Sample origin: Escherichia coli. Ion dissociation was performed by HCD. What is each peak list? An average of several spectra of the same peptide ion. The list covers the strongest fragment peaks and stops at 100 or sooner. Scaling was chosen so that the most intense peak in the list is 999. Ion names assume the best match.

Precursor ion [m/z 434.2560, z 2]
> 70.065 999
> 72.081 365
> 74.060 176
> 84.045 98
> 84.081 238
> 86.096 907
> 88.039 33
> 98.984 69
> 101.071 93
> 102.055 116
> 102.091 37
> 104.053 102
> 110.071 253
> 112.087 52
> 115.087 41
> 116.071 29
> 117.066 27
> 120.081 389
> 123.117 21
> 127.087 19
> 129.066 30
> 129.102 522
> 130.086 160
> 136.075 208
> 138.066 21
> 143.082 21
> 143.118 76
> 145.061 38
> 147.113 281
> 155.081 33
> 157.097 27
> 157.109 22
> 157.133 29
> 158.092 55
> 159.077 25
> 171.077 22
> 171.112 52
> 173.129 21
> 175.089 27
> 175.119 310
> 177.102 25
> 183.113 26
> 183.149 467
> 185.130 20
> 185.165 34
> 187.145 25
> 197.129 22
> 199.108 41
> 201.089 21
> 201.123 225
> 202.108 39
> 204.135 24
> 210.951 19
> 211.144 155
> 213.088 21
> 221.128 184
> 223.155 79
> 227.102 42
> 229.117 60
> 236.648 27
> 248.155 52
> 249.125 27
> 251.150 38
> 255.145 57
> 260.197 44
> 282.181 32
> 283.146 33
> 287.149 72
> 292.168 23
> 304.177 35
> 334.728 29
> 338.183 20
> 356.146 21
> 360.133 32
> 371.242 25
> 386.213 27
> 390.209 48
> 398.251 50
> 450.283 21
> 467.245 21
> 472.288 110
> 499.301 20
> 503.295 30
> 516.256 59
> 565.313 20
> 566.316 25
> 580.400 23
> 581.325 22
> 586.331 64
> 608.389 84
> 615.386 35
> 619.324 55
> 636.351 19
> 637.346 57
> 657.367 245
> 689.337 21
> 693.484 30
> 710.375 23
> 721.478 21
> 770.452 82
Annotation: Imm-P (70.07) | Imm-L/I (86.10) | a2 (183.15) | y1 (175.12) | y6 (657.37) | b2 (211.14) | y7 (770.45) | y5 (586.33) | y2-NH3 (255.15) | y1-NH3 (158.09) | Imm-R-NH3 (112.09) | b3 (282.18) | y3 (386.21) | y1-H2O (157.11) | y4 (499.30)
What it could be:
  PLASLNPR [0.99]
Mods: none
Calculated monoisotopic mass: 866.4974 Da
Share of listed intensity explained: 37%
Residues the ladder does not order: N6-P7